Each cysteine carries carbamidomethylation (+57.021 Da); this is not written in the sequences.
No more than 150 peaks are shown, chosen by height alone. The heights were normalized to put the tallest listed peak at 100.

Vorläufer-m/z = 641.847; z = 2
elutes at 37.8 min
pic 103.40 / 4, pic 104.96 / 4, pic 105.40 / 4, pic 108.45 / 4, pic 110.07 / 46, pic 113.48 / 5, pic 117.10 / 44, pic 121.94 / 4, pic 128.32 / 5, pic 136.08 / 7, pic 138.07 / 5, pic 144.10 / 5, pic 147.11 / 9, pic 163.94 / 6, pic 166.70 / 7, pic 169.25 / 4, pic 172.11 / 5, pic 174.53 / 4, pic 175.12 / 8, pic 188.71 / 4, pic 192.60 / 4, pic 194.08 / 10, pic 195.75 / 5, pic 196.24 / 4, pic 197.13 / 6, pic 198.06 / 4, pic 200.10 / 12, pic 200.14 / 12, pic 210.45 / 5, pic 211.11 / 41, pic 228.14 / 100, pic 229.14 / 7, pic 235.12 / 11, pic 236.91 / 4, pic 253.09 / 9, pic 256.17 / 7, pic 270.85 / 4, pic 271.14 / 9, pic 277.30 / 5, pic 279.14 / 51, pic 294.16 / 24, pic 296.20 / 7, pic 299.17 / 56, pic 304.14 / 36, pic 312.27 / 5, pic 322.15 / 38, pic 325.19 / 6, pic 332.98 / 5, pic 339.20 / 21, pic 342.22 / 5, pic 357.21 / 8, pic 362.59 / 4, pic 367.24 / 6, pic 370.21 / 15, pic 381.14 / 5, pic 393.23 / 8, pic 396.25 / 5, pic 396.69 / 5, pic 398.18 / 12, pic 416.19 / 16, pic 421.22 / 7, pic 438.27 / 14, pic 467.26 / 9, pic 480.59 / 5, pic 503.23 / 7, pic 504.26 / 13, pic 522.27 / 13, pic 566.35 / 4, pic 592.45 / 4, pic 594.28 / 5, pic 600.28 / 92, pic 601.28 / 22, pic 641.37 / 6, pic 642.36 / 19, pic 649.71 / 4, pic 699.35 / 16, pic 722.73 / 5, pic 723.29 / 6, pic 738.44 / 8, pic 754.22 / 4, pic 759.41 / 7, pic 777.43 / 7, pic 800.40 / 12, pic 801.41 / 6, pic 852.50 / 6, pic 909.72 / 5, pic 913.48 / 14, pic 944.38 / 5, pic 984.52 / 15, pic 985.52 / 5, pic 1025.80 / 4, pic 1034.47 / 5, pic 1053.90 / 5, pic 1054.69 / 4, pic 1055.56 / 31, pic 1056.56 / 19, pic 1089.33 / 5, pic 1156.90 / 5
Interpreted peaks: 279.14 [y2 +PY] | 416.19 [y3 +H] | 503.23 [y4 +S] | 600.28 [y5 +P] | 699.35 [y6 +V] | 800.40 [y7 +T] | 913.48 [y8 +L] | 984.52 [y9 +A] | 1055.56 [y10 +A] | 228.14 [b2 +VQ] | 299.17 [b3 +A] | 370.21 [b4 +A] | 398.18 [y3-H2O] | 211.11 [b2-NH3] | 200.14 [a2] | 342.22 [a4] | 172.11 [int QA-CO] | 197.13 [int VP] | 200.10 [int QA] | 235.12 [int HP] | 256.17 [int AAL] | 271.14 [int QAA] | 304.14 [int PSH-H2O] | 322.15 [int PSH] | 357.21 [int AALT] | 421.22 [int VPSH] | 110.07 [immonium H] | 136.08 [immonium Y] | 229.14 [b2 isotope] | 601.28 [y5 isotope] | 801.41 [y7 isotope] | 985.52 [y9 isotope] | 1056.56 [y10 isotope]
Assignment: VQAALTVPSHPY, confident, 99%
Theoretical neutral mass: 1281.6717 Da; Matched intensity: 62%; Backbone bonds with an ion: 9 of 11; From protein: Myomesin-2 (MYOM2, P54296); Residues: 704-715; Organism: Homo sapiens; Measured neutral mass: 1281.679 Da; Order taken from the database: V1-Q2, P11-Y12

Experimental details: Derived from Homo sapiens. Sample details: clinical group: histologically normal; time: adult; material: heart; extract: basic reversed-phase peptide fractionation; method: basic reversed-phase fractionation, LTQ Orbitrap Velos; fraction: 12. Fragmentation method: HCD.